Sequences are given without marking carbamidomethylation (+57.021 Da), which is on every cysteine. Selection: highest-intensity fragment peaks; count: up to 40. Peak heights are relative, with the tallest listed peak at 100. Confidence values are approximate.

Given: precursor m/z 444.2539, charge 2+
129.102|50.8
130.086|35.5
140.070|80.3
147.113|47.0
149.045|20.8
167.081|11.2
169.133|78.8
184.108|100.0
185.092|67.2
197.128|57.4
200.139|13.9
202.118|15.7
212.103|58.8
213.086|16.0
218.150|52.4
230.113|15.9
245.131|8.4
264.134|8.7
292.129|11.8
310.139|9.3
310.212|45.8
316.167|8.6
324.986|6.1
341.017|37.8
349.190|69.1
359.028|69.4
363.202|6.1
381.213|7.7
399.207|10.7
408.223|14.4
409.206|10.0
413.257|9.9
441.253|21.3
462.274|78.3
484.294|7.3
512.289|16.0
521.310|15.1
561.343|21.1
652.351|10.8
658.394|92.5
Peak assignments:
y(1)+	147.113
y(2)+	218.150
y(3)+	349.190
y(4)+	462.274
y(5)+	561.343
y(6)+	658.394
b(2)+	230.113
y(1)-H2O+	129.102
y(1)-NH3+	130.086
y(2)-H2O+	200.139
b(2)-H2O+	212.103
b(2)-NH3+	213.086
b(3)-NH3+	310.139
b(4)-H2O+	408.223
b(4)-NH3+	409.206
b(5)-H2O+	521.310
b(6)-H2O+	652.351
a(2)+	202.118
int PV-CO	169.133
int PV	197.128
int IM	245.131
int PVI	310.212
int IMA	316.167
int PVIM	441.253
int PVIMA	512.289
Call: QTPVIMAK
Confidence: 99%
PTMs: none | Matched intensity: 65% | Backbone bonds with an ion: 6 of 7 | From protein: Protein CIMAP1C (CIMAP1C, Q8IXM7) | Location: 30-37 | Measured neutral mass: 886.493 Da | Stretches of unproven order: Q1-T2

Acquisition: organism=Homo sapiens. Digestion of the proteins employed trypsin. These are HCD spectra.